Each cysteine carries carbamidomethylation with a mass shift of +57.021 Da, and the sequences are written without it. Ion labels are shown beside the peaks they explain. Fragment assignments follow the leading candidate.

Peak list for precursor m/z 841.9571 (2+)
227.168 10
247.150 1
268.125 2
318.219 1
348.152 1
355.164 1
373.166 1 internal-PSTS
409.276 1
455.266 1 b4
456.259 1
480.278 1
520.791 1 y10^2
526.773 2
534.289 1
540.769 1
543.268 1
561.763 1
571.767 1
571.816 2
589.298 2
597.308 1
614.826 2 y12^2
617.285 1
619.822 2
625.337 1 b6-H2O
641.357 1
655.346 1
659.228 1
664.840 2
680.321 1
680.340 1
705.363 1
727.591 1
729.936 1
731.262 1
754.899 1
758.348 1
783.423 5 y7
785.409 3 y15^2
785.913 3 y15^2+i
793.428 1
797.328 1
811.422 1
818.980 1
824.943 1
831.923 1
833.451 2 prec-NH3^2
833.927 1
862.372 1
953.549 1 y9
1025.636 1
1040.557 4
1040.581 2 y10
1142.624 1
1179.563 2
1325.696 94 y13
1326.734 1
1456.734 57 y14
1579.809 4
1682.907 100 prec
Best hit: LIMPSTSIGHLTDAVK [good, 90%]
PTMs: none
Molecular formula: C74H127N19O23S
Monoisotopic mass: 1681.9073 Da
Observed mass: 1681.900 Da

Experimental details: The sample was digested using trypsin.